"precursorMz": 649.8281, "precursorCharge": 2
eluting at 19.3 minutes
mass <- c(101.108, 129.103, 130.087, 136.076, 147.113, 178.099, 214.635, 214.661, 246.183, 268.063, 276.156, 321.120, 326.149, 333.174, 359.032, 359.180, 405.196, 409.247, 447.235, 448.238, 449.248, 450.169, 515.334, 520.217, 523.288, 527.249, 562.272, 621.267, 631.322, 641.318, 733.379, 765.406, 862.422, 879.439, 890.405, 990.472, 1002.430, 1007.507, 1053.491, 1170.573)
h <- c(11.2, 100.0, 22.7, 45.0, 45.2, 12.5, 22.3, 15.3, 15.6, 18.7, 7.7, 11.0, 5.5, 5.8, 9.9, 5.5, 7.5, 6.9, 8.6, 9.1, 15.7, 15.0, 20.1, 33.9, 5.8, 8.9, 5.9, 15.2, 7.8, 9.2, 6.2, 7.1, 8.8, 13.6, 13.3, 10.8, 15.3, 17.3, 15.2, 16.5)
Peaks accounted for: y1 147.113; y2 246.183; y3 409.247; y4 523.288; y6 765.406; y7 879.439; y8 1007.507; y9 1170.573; b7 890.405; b8 1053.491; b8++ 527.249; y1-H2O 129.103; y1-NH3 130.087; y7-NH3 862.422; y8-NH3 990.472; a1 101.108; precursor-NH3++ 641.318; int. YQNN 520.217; Y immonium 136.076
Candidates, best first:
1. KYQNNQNYVK: 99%
Formula: C57H87N17O18
Calculated mass: 1297.6415 Da
Precursor error: +0.1 ppm
Matched intensity: 63%
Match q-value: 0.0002
Observed mass: 1297.642 Da
Order not fixed by the main ion series: N5-Q6

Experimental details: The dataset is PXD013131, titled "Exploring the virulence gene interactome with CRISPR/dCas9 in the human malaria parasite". The sample was prepared from Plasmodium falciparum 3D7. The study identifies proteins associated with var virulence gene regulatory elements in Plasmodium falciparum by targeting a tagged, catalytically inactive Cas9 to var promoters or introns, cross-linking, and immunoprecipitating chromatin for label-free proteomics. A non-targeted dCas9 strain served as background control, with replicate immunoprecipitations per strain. Sample conditions: strain: 3D7. The digesting enzyme was trypsin. Spectra were acquired by HCD fragmentation; the instrument was Q Exactive HF-X.